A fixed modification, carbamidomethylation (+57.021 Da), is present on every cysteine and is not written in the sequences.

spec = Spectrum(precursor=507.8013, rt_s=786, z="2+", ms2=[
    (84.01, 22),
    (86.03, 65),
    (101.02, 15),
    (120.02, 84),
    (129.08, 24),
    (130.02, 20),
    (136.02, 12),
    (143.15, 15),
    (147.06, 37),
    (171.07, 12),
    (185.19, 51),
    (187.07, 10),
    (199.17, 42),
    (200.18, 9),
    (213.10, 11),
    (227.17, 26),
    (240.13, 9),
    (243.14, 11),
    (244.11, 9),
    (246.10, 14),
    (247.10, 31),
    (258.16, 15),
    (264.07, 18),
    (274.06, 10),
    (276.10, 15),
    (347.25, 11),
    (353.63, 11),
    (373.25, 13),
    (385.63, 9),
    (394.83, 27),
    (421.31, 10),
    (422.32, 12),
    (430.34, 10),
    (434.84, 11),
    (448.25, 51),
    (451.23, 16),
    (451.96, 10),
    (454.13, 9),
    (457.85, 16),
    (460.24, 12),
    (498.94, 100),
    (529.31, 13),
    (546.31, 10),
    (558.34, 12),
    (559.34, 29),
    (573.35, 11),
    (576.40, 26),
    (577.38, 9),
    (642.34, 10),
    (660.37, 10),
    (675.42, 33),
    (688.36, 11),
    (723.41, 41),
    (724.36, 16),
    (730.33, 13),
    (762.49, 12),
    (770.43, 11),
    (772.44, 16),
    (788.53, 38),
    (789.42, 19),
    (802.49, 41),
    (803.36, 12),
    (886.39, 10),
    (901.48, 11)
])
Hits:
  QDERLLLK, probability 75%
  ILKNEVNGK, probability 10%
Peak identities under the best match:
ion	m/z
imm L/I	86.03
a1	101.02
y1-H2O	129.08
y1	147.06
b2-NH3	227.17
y2-NH3	243.14
y3 or b3	373.25
prec-H2O^2	498.94
b4	529.31
b5 or y5	642.34
y7	886.39

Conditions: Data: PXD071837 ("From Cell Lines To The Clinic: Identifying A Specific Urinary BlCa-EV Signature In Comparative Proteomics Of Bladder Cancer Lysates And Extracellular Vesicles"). Sampled organism(s): Homo sapiens. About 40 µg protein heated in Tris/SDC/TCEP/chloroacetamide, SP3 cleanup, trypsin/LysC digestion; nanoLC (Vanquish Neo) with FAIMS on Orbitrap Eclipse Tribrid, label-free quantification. Digestion was done with trypsin. The measurements used Orbitrap Eclipse as the mass spectrometer and HCD for fragmentation. Fragments were measured at unit resolution, so match them within 0.5 m/z.